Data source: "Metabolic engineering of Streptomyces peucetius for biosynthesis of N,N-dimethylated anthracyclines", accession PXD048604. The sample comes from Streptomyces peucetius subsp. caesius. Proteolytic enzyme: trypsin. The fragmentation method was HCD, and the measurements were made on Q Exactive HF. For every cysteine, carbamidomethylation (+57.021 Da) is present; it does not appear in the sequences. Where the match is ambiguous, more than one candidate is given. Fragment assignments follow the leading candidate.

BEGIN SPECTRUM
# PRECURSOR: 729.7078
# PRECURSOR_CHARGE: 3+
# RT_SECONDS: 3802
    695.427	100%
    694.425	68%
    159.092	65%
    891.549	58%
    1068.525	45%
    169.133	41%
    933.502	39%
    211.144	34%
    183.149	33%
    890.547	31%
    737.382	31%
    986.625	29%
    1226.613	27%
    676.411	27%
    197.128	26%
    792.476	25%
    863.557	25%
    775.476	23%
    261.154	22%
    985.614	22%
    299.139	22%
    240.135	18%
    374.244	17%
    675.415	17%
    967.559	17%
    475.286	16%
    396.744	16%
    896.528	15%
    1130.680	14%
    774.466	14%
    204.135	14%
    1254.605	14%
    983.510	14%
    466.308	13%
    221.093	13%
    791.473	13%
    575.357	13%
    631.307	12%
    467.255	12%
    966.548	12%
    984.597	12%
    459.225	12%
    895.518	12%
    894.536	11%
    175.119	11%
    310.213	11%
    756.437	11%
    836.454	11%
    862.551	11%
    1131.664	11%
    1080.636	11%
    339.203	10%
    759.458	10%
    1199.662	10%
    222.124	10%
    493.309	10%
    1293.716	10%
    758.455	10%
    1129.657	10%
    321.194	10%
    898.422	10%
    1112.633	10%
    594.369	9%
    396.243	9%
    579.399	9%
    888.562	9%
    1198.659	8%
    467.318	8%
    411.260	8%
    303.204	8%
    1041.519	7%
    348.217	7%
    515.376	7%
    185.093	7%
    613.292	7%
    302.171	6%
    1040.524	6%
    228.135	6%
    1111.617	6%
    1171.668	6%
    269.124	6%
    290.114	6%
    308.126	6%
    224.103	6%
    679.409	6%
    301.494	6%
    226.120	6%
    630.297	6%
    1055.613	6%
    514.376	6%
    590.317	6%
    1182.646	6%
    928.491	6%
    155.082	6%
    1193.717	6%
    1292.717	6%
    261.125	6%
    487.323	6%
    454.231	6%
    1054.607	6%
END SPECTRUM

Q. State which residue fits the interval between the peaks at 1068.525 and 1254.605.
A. Between the peaks lies a gap of 186.080, matching tryptophan (W), for which the residue mass is 186.079.

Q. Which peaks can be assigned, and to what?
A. 204.135: y2; 303.204: y3; 374.244: y4; 475.286: y5; 590.317: y6; 737.382: y7; 836.454: y8; 933.502: y9; 467.255: y9++; 630.297: b4; 898.422: b7; 1068.525: b9; 1254.605: b10; 299.139: a2; 1040.524: a9; 1226.613: a10; 228.135: internal-AVG; 269.124: internal-PGN; 459.225: internal-PVFD; 631.307: internal-PVFDTA; 159.092: Imm-W; 1041.519: a9 iso1

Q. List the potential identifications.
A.
1. YYFRPGNIGWPVFDTAVGK - 99%